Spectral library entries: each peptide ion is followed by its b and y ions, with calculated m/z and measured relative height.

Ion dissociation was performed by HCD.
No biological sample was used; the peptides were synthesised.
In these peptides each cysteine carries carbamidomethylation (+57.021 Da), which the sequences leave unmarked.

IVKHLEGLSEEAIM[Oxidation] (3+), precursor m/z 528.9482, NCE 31
166.053;100 (y1)
213.160;6 (b2)
279.137;17 (y2)
296.202;1 (b5^2)
341.255;1 (b3)
350.174;1 (y3)
360.724;1 (b6^2)
389.235;1 (b7^2)
445.777;2 (b8^2)
478.314;1 (b4)
489.293;3 (b9^2)
553.814;8 (b10^2)
591.398;2 (b5)
618.335;25 (b11^2)
653.854;29 (b12^2)
710.396;3 (b13^2)
720.440;3 (b6)
777.462;2 (b7)
890.546;4 (b8)
977.578;2 (b9)
1106.620;1 (b10)
1235.663;2 (b11)
1306.700;8 (b12)

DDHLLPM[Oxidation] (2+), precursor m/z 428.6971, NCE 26
166.053;20 (y1)
231.061;1 (b2)
263.106;100 (y2)
297.648;1 (b5^2)
313.670;1 (y5^2)
346.174;5 (b6^2)
368.120;26 (b3)
376.190;1 (y3)
481.204;56 (b4)
594.288;50 (b5)
626.333;1 (y5)
691.341;4 (b6)

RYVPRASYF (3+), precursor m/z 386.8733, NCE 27
166.086;100 (y1)
320.172;9 (b2)
329.150;2 (y2)
336.701;9 (b5^2)
372.219;5 (b6^2)
415.735;62 (b7^2)
419.240;7 (b3)
497.267;72 (b8^2)
740.373;3 (y6)
830.463;3 (b7)

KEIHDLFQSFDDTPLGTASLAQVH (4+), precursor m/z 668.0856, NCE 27
156.077;41 (y1)
255.145;18 (y2)
284.166;3 (y5^2)
312.161;3 (b5^2)
327.682;4 (y6^2)
363.201;3 (y7^2)
368.703;5 (b6^2)
383.204;9 (y3)
442.235;12 (y9^2)
442.237;12 (b7^2)
454.241;59 (y4)
492.565;3 (b12^3)
506.267;31 (b8^2)
508.288;4 (b4)
526.247;6 (b13^3)
547.304;18 (y11^2)
549.783;8 (b9^2)
558.598;4 (b14^3)
567.325;24 (y5)
615.300;10 (b16^3)
623.315;12 (b5)
623.317;12 (b10^2)
648.983;5 (b17^3)
654.357;71 (y6)
680.830;12 (b11^2)
725.394;26 (y7)
736.399;7 (b6)
738.344;29 (b12^2)
739.367;16 (b20^3)
788.868;100 (b13^2)
826.442;9 (y8)
837.394;9 (b14^2)
883.463;40 (y9)
883.467;40 (b7)
893.934;19 (y17^2)
893.936;19 (b15^2)
922.447;19 (b16^2)
972.971;11 (b17^2)
996.547;6 (y10)
1011.526;7 (b8)

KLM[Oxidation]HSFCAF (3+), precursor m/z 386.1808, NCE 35
166.086;100 (y1)
195.114;2 (b3^2)
237.123;3 (y2)
242.186;2 (b2)
263.644;5 (b4^2)
307.160;19 (b5^2)
380.694;22 (b6^2)
460.710;12 (b7^2)
526.281;11 (b4)
613.313;10 (b5)
760.381;8 (b6)
920.412;1 (b7)

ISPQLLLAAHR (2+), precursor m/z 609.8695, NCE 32
175.119;12 (y1)
201.123;7 (b2)
284.172;1 (y5^2)
298.176;1 (b3)
312.178;6 (y2)
340.714;1 (y6^2)
383.215;14 (y3)
397.256;1 (y7^2)
426.235;8 (b4)
454.252;33 (y4)
461.285;7 (y8^2)
509.811;100 (y9^2)
539.319;6 (b5)
553.327;15 (y10^2)
567.336;46 (y5)
652.403;3 (b6)
680.420;52 (y6)
765.487;1 (b7)
793.504;58 (y7)
836.524;1 (b8)
921.563;15 (y8)
1018.616;19 (y9)
1044.620;1 (b10)
1105.648;2 (y10)

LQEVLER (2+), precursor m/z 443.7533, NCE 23
175.119;10 (y1)
242.150;55 (b2)
304.162;5 (y2)
371.193;12 (b3)
387.211;13 (y6^2)
417.246;14 (y3)
470.261;3 (b4)
516.314;19 (y4)
645.357;100 (y5)
773.415;12 (y6)

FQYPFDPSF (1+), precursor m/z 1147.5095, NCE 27
253.118;4 (y2)
276.134;56 (b2)
350.171;45 (y3)
439.198;35 (b3)
465.198;23 (y4)
536.250;4 (b4)
612.266;2 (y5)
683.319;4 (b5)
709.319;100 (y6)
798.346;16 (b6)
872.383;53 (y7)
895.398;1 (b7)
982.430;3 (b8)
1000.441;1 (y8)

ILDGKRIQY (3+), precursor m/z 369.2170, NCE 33
182.081;83 (y1)
227.175;5 (b2)
310.140;5 (y2)
354.214;5 (y5^2)
382.724;60 (y6^2)
440.238;87 (y7^2)
496.780;14 (y8^2)
579.325;35 (y4)
707.420;14 (y5)
764.441;80 (y6)
879.468;100 (y7)

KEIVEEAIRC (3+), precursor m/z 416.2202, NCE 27
179.048;14 (y1)
224.620;7 (y3^2)
235.652;1 (b4^2)
258.145;14 (b2)
260.139;9 (y4^2)
300.174;1 (b5^2)
335.150;69 (y2)
364.695;2 (b6^2)
371.229;47 (b3)
389.182;1 (y6^2)
448.234;86 (y3)
470.297;64 (b4)
519.271;100 (y4)
534.806;1 (b9^2)
599.340;42 (b5)
648.313;56 (y5)
728.383;29 (b6)
777.356;9 (y6)
799.420;9 (b7)

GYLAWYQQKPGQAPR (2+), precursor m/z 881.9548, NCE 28
221.092;12 (b2)
272.172;10 (y2)
334.176;24 (b3)
343.209;14 (y3)
405.213;22 (b4)
586.812;12 (y10^2)
591.293;11 (b5)
625.342;100 (y6)
679.852;26 (y11^2)
715.370;24 (y12^2)
753.437;23 (y7)
881.495;18 (y8)
1009.554;24 (y9)
1138.568;8 (b9)
1172.617;28 (y10)
1358.696;27 (y11)
1429.734;11 (y12)